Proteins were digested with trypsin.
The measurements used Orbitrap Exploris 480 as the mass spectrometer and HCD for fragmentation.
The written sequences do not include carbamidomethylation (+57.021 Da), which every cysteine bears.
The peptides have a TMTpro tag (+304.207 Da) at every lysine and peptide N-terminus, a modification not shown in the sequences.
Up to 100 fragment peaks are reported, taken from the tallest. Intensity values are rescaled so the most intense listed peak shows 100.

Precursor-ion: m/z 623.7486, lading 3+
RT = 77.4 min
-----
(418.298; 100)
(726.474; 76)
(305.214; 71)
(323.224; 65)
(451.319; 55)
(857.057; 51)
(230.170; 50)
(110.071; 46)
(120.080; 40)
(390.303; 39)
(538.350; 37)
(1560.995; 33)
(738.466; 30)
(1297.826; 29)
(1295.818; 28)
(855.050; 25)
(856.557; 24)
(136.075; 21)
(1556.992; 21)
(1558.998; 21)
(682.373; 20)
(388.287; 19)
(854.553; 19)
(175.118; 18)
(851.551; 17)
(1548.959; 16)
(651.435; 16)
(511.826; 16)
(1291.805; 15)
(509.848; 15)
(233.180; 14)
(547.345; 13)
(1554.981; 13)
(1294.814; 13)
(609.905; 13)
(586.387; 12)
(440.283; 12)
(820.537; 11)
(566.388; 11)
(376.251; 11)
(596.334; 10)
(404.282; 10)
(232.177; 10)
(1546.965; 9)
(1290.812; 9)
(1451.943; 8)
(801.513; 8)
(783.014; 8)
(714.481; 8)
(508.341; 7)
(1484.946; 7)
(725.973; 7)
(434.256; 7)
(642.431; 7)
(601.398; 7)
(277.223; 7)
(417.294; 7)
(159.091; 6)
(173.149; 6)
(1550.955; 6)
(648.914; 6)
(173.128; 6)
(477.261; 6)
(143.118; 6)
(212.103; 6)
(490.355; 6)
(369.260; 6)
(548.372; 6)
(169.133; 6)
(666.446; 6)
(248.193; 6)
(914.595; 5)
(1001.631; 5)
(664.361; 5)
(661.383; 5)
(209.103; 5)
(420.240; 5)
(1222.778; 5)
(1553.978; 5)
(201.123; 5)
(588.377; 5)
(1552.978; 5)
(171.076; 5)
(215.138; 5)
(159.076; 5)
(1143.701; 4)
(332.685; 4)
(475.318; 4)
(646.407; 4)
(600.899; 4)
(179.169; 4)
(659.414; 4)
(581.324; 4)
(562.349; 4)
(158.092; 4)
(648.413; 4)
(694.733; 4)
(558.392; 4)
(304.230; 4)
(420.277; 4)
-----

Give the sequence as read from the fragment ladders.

Charge 3+ and m/z 623.7486 put the neutral mass of the precursor at 1868.224 Da.

y ladder, read from the C-terminal end, beginning with water plus a proton (19.018):
y1 451.319: +432.301 = K(+304.21)
y2 538.350: +87.031 = S
y3 651.435: +113.085 = L/I
y4 738.466: +87.031 = S
y5 851.551: +113.085 = L/I
y ion 1451.943: +600.392 = a gap of unknown composition
MH+ - last y ion: 417.29 = L/I with the terminal +304.21

Reading from the N-terminal end, the b series starts at a proton (1.007):
b1 418.298: +417.291 = L/I with the terminal +304.21
b3 586.387: +168.089 = possibly A + P

Joining the ladders at b 586.387 and y 851.551: 432.30 = K(+304.21)

From these steps alone: L[168.089 Da]KLSLSK. L = Leu or Ile.

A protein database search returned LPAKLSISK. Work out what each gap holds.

The gap of 168.089 is PA, calculated 168.090.
Total: 1868.228 Da calculated, 1868.224 Da from the precursor.

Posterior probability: 99%
Ion assignments: 451.319 (y1), 538.350 (y2), 651.435 (y3), 738.466 (y4), 851.551 (y5), 642.431 (y6++), 1451.943 (y8), 726.474 (y8++), 418.298 (b1), 586.387 (b3), 509.848 (b4++), 566.388 (b5++), 609.905 (b6++), 666.446 (b7++), 600.899 (b6-H2O++), 601.398 (b6-NH3++), 390.303 (a1), 558.392 (a3), 714.481 (int PAKL), 801.513 (int PAKLS), 914.595 (int PAKLSI), 305.214 (intact tag)